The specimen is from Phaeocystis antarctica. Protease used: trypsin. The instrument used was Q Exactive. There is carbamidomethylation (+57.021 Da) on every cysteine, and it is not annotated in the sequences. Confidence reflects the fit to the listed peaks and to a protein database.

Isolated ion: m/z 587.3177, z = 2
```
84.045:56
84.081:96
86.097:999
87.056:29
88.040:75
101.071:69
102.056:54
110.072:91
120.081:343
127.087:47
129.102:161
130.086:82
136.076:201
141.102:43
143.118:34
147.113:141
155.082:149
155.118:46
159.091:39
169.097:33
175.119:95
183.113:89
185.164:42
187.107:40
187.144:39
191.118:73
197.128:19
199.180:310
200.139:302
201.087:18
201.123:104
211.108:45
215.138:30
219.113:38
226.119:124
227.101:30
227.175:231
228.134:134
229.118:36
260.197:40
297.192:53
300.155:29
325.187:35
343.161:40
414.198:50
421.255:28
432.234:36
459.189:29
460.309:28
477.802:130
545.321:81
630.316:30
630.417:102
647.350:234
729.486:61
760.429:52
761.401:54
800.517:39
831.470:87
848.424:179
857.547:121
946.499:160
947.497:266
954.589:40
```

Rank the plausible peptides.
NLDALPEFVR [0.99]

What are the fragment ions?
E-H2O immonium (84.045), L/I immonium (86.097), a(1) (87.056), D immonium (88.040), E immonium (102.056), F immonium (120.081), y(1) (175.119), a(2) (200.139), b(2)-NH3 (211.108), b(2) (228.134), internal LDA (300.155), b(3) (343.161), b(4) (414.198), y(3) (421.255), y(5) (647.350), y(6) (760.429), y(7) (831.470), y(8) (946.499)